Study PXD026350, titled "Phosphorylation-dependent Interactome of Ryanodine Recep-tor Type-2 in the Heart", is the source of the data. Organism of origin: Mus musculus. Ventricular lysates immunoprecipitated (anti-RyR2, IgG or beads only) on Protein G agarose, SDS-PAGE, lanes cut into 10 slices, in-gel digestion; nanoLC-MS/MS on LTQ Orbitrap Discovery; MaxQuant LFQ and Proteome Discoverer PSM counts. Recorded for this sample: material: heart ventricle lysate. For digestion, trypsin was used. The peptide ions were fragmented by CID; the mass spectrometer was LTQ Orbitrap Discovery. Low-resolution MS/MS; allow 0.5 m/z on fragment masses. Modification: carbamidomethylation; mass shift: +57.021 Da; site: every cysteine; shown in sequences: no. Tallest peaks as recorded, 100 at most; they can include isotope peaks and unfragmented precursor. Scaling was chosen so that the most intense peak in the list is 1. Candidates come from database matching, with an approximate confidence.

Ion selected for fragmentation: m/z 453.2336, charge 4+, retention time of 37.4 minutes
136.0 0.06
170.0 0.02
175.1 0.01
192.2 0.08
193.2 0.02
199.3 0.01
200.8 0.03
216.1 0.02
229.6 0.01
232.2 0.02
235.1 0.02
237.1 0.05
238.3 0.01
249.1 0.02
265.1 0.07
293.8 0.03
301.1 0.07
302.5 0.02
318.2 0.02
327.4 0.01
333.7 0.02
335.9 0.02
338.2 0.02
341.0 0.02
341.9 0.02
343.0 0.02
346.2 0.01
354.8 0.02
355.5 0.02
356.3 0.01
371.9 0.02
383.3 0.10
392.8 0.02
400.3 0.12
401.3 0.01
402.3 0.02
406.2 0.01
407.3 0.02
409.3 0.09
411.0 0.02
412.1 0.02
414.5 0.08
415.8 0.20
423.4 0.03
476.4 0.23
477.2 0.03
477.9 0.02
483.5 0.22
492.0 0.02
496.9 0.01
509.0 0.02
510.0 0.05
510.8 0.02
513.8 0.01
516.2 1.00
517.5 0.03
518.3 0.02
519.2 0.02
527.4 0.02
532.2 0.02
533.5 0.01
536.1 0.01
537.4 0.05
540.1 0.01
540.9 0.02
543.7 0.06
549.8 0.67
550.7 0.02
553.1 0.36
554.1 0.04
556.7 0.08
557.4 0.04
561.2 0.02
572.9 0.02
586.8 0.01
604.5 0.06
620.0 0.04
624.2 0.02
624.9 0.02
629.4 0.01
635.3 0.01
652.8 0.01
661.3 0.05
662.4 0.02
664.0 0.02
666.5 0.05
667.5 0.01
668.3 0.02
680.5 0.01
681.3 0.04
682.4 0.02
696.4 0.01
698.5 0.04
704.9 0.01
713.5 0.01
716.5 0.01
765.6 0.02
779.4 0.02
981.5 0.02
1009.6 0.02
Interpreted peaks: 400.3 [y3 +PQR] | 537.4 [y4 +H] | 666.5 [y5 +E] | 483.5 [y8^2 +SLV] | 516.2 [y13^3] | 549.8 [y14^3 +T] | 265.1 [b2 +YT] | 698.5 [b6] | 423.4 [b7^2 +F] | 414.5 [b7-H2O^2] | 383.3 [y3-NH3 or y6^2] | 401.3 [y3 iso1] | 667.5 [y5 iso1]
Hits: {"YTGRGYFSLVEHPQR": "confident, 99%"}
Modified residues: none
Formula: C82H120N24O23
Precursor mass error: +5.2 ppm
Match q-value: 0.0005
Taxon: Mus musculus
Observed mass: 1808.905 Da
Stretches of unproven order: G3-Y6, S8-V10, P13-R15